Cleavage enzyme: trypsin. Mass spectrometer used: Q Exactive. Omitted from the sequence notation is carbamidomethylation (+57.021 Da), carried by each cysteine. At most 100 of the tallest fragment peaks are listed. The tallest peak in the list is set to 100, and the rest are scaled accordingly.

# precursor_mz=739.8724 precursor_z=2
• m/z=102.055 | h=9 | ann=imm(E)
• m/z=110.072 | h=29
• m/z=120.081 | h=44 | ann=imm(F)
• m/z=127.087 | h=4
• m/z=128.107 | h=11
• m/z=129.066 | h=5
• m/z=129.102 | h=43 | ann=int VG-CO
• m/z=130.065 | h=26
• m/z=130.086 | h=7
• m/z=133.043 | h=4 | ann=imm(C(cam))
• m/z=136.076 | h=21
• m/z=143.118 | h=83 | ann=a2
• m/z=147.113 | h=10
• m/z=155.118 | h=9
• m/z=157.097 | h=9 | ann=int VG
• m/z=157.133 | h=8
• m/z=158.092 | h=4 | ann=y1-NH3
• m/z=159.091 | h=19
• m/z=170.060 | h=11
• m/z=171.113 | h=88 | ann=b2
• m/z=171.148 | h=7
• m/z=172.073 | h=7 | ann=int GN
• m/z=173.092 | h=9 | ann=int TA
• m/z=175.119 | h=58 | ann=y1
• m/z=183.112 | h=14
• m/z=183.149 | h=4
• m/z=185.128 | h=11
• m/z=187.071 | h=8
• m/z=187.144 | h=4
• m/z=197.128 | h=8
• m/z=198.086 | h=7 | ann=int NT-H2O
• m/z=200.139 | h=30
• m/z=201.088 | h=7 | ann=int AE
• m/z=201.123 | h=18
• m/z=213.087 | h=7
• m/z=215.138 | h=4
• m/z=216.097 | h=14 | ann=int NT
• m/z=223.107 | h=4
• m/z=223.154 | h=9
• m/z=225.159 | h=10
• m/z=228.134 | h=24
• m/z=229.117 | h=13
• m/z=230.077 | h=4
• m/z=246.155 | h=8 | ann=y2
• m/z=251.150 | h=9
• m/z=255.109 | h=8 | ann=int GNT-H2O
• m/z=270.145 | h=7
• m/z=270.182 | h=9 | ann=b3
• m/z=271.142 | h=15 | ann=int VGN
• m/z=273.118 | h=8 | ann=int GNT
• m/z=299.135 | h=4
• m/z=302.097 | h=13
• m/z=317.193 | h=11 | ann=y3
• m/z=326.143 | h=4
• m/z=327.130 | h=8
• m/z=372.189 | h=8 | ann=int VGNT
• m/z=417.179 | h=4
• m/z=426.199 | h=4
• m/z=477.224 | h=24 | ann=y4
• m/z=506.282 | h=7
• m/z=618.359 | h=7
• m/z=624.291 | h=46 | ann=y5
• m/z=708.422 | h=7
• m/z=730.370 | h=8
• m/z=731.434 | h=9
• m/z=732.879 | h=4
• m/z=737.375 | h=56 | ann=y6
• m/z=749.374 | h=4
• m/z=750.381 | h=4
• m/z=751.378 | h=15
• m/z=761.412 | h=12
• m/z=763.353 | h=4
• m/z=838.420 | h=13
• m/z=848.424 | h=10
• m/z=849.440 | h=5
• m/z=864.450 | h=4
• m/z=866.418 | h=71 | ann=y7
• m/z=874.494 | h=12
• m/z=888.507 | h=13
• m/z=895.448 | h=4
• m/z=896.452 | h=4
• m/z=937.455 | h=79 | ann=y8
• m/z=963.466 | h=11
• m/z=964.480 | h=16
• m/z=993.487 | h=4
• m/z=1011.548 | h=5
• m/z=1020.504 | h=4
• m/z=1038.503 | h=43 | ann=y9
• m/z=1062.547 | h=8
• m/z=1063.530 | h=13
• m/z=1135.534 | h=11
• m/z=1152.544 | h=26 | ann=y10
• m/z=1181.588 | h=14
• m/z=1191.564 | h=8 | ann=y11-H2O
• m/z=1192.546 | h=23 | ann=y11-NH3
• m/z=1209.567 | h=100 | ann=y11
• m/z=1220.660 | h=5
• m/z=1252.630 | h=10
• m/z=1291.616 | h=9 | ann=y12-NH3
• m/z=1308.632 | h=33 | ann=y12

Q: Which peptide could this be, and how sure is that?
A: AVVGNTAELFCAAR (confidence 99%)

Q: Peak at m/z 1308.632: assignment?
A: It is y12 at m/z 1308.632: the last 12 residues (VGNTAELFCAAR), charge 1+.

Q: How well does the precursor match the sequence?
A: The error is -3.0 ppm, given a calculated m/z of 739.8747.

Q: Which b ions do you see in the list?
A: b2 and b3.

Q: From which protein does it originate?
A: Uncharacterized protein (DPMN_193791, A0A9D3Y3Z6), residues 281 to 294.